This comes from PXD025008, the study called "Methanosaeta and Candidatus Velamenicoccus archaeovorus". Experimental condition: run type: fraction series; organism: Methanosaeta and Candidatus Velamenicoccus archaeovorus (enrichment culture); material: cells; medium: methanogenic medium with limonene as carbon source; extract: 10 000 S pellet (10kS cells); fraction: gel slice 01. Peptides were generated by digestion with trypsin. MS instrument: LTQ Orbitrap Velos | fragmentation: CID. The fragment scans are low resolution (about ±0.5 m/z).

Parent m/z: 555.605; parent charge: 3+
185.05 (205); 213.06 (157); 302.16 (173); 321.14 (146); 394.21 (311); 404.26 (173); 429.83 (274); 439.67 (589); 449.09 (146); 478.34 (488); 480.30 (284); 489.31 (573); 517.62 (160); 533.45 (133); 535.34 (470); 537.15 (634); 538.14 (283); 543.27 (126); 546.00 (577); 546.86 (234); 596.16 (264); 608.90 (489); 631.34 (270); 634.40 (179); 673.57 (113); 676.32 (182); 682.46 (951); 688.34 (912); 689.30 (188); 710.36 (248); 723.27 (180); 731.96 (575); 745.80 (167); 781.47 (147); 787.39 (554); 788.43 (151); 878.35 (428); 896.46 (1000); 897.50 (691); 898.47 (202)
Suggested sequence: SDVFFNPAVGDQNVR (near certain)
Bonds covered: 10 of 14
Observed mass: 1663.793 Da
Order taken from the database: S1-D2, D11-V14
Fragment matches: 631.34 (y5+) | 688.34 (y6+) | 787.39 (y7+) | 394.21 (y7++) | 429.83 (y8++) | 478.34 (y9++) | 535.34 (y10++) | 608.90 (y11++) | 682.46 (y12++) | 731.96 (y13++) | 302.16 (b3+) | 449.09 (b4+) | 596.16 (b5+) | 710.36 (b6+) | 404.26 (b7++) | 878.35 (b8+) | 439.67 (b8++) | 489.31 (b9++) | 517.62 (b10++) | 745.80 (b14++) | 673.57 (y12-H2O++) | 185.05 (b2-H2O+) | 480.30 (b9-H2O++) | 689.30 (y6+ M+1) | 788.43 (y7+ M+1)